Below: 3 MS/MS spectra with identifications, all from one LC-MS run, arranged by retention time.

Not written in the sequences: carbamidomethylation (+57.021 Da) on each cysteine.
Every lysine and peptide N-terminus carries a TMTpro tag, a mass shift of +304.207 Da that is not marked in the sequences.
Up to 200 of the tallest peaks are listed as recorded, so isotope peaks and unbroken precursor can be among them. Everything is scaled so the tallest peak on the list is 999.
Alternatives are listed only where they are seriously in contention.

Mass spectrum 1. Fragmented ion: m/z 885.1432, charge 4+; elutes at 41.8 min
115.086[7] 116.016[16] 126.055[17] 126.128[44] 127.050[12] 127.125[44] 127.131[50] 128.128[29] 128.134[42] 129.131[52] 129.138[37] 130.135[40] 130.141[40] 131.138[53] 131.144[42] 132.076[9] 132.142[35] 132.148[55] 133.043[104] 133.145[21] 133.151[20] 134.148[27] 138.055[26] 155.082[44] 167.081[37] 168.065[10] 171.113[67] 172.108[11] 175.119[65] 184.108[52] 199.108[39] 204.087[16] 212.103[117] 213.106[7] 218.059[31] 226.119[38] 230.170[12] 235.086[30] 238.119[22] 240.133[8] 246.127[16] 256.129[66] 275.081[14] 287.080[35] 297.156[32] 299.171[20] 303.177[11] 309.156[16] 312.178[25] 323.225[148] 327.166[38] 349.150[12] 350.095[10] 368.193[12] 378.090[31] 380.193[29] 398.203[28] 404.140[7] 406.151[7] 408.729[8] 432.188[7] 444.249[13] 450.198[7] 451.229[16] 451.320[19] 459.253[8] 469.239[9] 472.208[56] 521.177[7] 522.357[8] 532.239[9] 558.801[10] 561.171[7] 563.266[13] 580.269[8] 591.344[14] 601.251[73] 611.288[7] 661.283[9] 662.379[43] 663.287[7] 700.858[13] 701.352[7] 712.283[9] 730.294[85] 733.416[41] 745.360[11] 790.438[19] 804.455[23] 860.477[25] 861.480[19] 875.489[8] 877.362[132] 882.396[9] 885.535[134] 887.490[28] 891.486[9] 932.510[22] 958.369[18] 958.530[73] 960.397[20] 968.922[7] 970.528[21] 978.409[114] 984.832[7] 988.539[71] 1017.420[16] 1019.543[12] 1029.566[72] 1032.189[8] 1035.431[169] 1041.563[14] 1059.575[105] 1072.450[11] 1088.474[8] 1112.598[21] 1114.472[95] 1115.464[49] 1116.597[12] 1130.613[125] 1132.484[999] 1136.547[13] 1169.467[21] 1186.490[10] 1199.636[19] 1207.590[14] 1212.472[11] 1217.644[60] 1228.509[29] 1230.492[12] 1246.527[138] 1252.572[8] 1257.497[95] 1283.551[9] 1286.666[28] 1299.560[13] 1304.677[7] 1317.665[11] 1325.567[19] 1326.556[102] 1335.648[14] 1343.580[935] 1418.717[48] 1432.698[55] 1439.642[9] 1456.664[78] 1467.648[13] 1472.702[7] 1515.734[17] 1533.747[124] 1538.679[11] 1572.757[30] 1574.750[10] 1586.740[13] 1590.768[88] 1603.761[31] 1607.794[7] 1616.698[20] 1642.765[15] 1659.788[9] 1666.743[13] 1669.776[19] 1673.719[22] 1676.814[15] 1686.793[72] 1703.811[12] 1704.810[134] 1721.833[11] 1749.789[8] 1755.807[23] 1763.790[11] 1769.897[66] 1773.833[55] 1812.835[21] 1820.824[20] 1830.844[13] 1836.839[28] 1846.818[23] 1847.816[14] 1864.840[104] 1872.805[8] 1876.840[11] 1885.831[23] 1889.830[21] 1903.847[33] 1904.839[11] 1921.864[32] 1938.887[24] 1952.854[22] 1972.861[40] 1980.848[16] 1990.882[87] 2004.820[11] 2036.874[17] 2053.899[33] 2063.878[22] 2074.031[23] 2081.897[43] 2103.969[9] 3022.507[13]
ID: TPGAAASGAAASSNDGNCGCLPNPGTFEECHR (99%)
Calculated mass: 3536.5428 Da
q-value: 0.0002
Peak identities: tag reporter at 126.128; tag reporter at 127.125; tag reporter at 127.131; tag reporter at 128.128; tag reporter at 128.134; tag reporter at 129.131; tag reporter at 129.138; tag reporter at 130.135; tag reporter at 130.141; tag reporter at 131.138; tag reporter at 131.144; tag reporter at 132.142; tag reporter at 132.148; imm. C(cam) at 133.043; tag reporter at 133.145; tag reporter at 133.151; tag reporter at 134.148; internal PG at 155.082; y1 at 175.119; internal PN-28 at 184.108; internal PN at 212.103; internal PN+i at 213.106; internal CG at 218.059; internal PGA at 226.119; internal PGT-18 at 238.119; internal PGT at 256.129; internal NC at 275.081; internal PGAA at 297.156; internal PNP at 309.156; y2 at 312.178; internal PGAAA at 368.193; internal CGC at 378.090; internal SSND at 404.140; y3 at 472.208; internal PGTFE at 532.239; y4 at 601.251; internal PGTFEE at 661.283; y11-18(2+) at 663.287; y5-18 at 712.283; y5 at 730.294; b7 at 860.477; b7+i at 861.480; y6 at 877.362; y7-18 at 960.397; b9-18 at 970.528; y7 at 978.409; b9 at 988.539; y8-18 at 1017.420; y8 at 1035.431; b10-18 at 1041.563; b10 at 1059.575; b11-18 at 1112.598; y9-18 at 1114.472; b11 at 1130.613; y9 at 1132.484; b12-18 at 1199.636; b12 at 1217.644; y10-18 at 1228.509; y10 at 1246.527; b13-18 at 1286.666; b13 at 1304.677; y11-18 at 1325.567; y11-17 at 1326.556; y11 at 1343.580; b14 at 1418.717; y12-17 at 1439.642; y12 at 1456.664; b15-18 at 1515.734; b15 at 1533.747; b16-18 at 1572.757; b16 at 1590.768; y13 at 1616.698; y14 at 1673.719; a17 at 1676.814; b17-18 at 1686.793; b17 at 1704.810; a18 at 1836.839; b18-18 at 1846.818; b18-18+i at 1847.816; b18 at 1864.840; b19-18 at 1903.847; b19-18+i at 1904.839; b19 at 1921.864; y17 at 2004.820; a20 at 2053.899; b20-18 at 2063.878; b20 at 2081.897

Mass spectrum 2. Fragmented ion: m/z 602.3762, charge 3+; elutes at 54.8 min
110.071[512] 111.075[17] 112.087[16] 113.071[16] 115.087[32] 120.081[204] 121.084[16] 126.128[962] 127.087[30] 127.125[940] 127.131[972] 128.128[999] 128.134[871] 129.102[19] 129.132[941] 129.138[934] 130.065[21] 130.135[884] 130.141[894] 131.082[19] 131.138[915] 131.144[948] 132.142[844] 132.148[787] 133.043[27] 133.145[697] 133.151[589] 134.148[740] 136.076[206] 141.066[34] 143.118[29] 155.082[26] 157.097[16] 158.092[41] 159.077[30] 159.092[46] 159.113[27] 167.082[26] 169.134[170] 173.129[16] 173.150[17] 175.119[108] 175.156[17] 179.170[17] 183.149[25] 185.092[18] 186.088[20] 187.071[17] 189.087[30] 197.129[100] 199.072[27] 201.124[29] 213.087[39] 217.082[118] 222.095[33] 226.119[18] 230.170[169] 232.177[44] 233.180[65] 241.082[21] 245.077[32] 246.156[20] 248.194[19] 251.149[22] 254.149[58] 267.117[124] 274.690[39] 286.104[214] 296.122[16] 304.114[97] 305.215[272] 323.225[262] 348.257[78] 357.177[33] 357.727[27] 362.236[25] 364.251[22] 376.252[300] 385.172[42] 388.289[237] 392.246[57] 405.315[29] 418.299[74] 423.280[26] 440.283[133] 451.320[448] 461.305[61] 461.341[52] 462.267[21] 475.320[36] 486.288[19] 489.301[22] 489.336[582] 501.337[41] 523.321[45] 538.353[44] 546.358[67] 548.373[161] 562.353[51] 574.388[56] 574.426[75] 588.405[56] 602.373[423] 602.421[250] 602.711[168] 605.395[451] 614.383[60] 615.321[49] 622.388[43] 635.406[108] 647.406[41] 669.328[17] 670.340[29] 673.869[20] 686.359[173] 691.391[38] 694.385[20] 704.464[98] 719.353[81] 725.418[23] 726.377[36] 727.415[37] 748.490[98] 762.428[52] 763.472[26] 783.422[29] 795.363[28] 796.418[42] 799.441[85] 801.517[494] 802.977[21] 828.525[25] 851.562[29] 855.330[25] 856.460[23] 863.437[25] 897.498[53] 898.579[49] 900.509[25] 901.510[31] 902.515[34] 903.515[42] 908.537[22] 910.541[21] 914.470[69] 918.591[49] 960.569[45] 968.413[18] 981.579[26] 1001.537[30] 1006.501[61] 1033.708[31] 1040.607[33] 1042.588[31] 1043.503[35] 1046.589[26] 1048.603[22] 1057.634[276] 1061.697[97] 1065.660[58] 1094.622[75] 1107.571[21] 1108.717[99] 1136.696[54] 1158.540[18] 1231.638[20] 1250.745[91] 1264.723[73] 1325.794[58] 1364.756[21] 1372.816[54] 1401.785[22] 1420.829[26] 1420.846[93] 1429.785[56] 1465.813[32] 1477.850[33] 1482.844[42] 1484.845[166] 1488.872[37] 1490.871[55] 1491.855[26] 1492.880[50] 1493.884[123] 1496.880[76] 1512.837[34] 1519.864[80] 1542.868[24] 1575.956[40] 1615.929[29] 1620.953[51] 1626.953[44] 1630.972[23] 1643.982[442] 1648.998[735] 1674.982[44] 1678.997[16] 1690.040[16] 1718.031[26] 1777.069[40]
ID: GIITRPDLPSK (90%)
Calculated mass: 1804.1068 Da
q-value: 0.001
Peak identities: imm. R-17 at 112.087; tag reporter at 126.128; tag reporter at 127.125; tag reporter at 127.131; tag reporter at 128.128; tag reporter at 128.134; tag reporter at 129.132; tag reporter at 129.138; tag reporter at 130.135; tag reporter at 130.141; tag reporter at 131.138; tag reporter at 131.144; tag reporter at 132.142; tag reporter at 132.148; tag reporter at 133.145; tag reporter at 133.151; tag reporter at 134.148; intact tag at 305.215; b1 at 362.236; b5(2+) at 423.280; y1 at 451.320; b2 at 475.320; y2 at 538.353; b3 at 588.405; parent(3+) at 602.373; parent(3+)+i at 602.711; y3 at 635.406; y4 at 748.490; b5-17 at 828.525; y6 at 960.569; b7-17 at 1040.607; b7 at 1057.634; b9-17 at 1250.745

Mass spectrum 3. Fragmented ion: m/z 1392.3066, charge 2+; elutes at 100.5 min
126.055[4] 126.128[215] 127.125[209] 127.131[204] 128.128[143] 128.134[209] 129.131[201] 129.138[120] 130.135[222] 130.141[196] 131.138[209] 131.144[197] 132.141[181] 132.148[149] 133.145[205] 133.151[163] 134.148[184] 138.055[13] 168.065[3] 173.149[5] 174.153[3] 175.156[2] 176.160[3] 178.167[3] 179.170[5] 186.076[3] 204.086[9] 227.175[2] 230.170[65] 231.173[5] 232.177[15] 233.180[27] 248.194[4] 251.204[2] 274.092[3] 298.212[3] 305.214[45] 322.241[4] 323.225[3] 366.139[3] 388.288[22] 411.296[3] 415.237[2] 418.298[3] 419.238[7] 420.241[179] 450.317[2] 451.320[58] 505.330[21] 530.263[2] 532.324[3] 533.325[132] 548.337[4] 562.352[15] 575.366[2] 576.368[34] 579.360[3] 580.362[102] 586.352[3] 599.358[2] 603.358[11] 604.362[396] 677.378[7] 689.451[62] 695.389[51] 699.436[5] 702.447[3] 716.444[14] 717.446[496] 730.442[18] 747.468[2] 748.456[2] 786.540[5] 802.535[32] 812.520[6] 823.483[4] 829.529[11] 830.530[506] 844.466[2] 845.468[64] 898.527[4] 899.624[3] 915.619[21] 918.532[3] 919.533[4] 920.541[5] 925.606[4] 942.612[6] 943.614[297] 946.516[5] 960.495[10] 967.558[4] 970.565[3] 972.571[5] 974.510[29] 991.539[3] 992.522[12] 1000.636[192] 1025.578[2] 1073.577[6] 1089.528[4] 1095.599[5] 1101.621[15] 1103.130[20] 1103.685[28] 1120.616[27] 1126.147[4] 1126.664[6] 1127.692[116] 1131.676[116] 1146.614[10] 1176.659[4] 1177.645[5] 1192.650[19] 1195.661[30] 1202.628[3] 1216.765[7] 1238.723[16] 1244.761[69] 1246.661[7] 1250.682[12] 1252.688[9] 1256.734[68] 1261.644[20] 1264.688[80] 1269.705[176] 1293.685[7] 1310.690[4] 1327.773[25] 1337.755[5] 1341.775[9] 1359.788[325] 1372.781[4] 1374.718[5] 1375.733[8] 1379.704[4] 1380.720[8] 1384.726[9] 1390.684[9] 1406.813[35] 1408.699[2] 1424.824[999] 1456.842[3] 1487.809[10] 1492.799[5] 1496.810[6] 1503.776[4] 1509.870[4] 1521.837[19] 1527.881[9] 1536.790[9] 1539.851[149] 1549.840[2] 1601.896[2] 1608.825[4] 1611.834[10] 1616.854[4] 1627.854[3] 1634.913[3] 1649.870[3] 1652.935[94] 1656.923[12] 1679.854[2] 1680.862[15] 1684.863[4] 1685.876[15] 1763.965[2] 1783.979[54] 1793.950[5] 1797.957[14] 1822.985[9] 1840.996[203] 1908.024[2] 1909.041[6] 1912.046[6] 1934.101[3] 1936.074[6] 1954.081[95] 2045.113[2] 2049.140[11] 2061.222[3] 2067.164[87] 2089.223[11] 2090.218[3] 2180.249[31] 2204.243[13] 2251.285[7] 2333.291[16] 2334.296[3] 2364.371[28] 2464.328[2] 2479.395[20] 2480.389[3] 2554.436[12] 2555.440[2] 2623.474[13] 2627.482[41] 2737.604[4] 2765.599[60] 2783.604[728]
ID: DLAILLGMLDPAEKDEK (99%)
Calculated mass: 2782.5972 Da
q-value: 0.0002
Peak identities: tag reporter at 126.128; tag reporter at 127.125; tag reporter at 127.131; tag reporter at 128.128; tag reporter at 128.134; tag reporter at 129.131; tag reporter at 129.138; tag reporter at 130.135; tag reporter at 130.141; tag reporter at 131.138; tag reporter at 131.144; tag reporter at 132.141; tag reporter at 132.148; tag reporter at 133.145; tag reporter at 133.151; tag reporter at 134.148; internal IL at 227.175; internal LAI at 298.212; intact tag at 305.214; internal LAIL at 411.296; internal LLGM at 415.237; b1 at 420.241; y1 at 451.320; a2 at 505.330; b2 at 533.325; internal KD at 548.337; y2-18 at 562.352; a3 at 576.368; y2 at 580.362; b3-18 at 586.352; b3 at 604.362; y3-18 at 677.378; a4 at 689.451; y3 at 695.389; b4-18 at 699.436; b4 at 717.446; internal PAEK at 730.442; a5 at 802.535; b5-18 at 812.520; b5 at 830.530; internal PAEKD at 845.468; a6 at 915.619; b6-18 at 925.606; b6 at 943.614; internal PAEKDE at 974.510; b7 at 1000.636; y13-17(2+) at 1025.578; a8 at 1103.685; y15(2+) at 1126.147; y4 at 1127.692; b8 at 1131.676; a9 at 1216.765; y5-18 at 1238.723; b9 at 1244.761; y5 at 1256.734; y6 at 1327.773; b10-18 at 1341.775; b10 at 1359.788; y7-18 at 1406.813; y7 at 1424.824; b11 at 1456.842; b12-18 at 1509.870; y8-18 at 1521.837; b12 at 1527.881; y8 at 1539.851; y9-18 at 1634.913; y9 at 1652.935; b13 at 1656.923; y10 at 1783.979; y11-18 at 1822.985; y11 at 1840.996; y12-18 at 1936.074; y12 at 1954.081; y13-18 at 2049.140; a14 at 2061.222; y13 at 2067.164; b14 at 2089.223; b14+i at 2090.218; y14 at 2180.249; b15 at 2204.243; y15 at 2251.285; b16 at 2333.291; b16+i at 2334.296; y16 at 2364.371; parent at 2783.604

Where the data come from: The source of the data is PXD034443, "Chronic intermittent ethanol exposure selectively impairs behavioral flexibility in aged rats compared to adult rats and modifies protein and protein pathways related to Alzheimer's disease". The sample was obtained from Rattus norvegicus. Conditions of this sample: material: hippocampus; time: young adult (8 weeks old at start); tmt mix: ethanol gavage and water gavage rats; fraction: 13. The protein sample was treated with trypsin for digestion. Instrument: Q Exactive HF.